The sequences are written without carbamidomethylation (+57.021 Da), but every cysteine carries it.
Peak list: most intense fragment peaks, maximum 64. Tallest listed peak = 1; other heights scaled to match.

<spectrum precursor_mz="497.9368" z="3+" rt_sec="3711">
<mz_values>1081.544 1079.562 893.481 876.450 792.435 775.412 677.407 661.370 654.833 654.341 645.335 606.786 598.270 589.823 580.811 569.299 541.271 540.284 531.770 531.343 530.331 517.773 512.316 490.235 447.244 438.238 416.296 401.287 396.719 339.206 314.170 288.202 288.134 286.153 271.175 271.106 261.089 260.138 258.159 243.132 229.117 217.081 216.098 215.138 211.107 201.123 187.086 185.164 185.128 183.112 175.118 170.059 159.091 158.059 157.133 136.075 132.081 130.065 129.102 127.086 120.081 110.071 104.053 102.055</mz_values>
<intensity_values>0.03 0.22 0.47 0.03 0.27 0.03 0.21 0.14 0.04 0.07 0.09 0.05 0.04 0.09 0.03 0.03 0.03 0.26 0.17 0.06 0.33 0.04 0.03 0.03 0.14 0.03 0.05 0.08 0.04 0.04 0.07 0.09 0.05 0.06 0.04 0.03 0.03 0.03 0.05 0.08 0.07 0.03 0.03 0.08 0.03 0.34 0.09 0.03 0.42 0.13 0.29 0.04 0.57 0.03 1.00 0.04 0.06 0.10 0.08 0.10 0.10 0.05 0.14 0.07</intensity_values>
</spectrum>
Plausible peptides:
  ALEVWTDFNKIR | confident, 99%
Mods: none | Monoisotopic mass: 1490.7882 Da | Precursor mass error: +0.3 ppm | Share of listed intensity explained: 75% | Source protein: Disintegrin and metalloproteinase domain-containing protein 30 (ADAM30, Q9UKF2) | Species: Homo sapiens | Neutral mass: 1490.789 Da | Order taken from the database: A1-L2, F8-N9
Annotation:
m/z 102.055: E immonium
m/z 120.081: F immonium
m/z 157.133: a2
m/z 159.091: W immonium
m/z 175.118: y1
m/z 185.128: b2
m/z 201.123: int EV-CO
m/z 211.107: int EV-H2O
m/z 215.138: int LE-CO
m/z 217.081: int TD
m/z 229.117: int EV
m/z 243.132: int LE
m/z 258.159: int VW-CO
m/z 260.138: int WT-CO
m/z 271.175: y2-NH3
m/z 286.153: int VW
m/z 288.134: int WT
m/z 288.202: y2
m/z 314.170: b3
m/z 339.206: y5^2
m/z 396.719: y6^2
m/z 416.296: y3
m/z 438.238: y7-H2O^2
m/z 447.244: y7^2
m/z 531.770: y8-NH3^2
m/z 540.284: y8^2
m/z 580.811: y9-H2O^2
m/z 589.823: y9^2
m/z 645.335: y10-H2O^2
m/z 654.341: y10^2
m/z 677.407: y5
m/z 775.412: y6-NH3
m/z 792.435: y6
m/z 876.450: y7-NH3
m/z 893.481: y7
m/z 1079.562: y8

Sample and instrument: This one is from Homo sapiens. Recorded for this sample: material: ejaculated spermatozoa. The digesting enzyme was trypsin. Acquired with HCD fragmentation.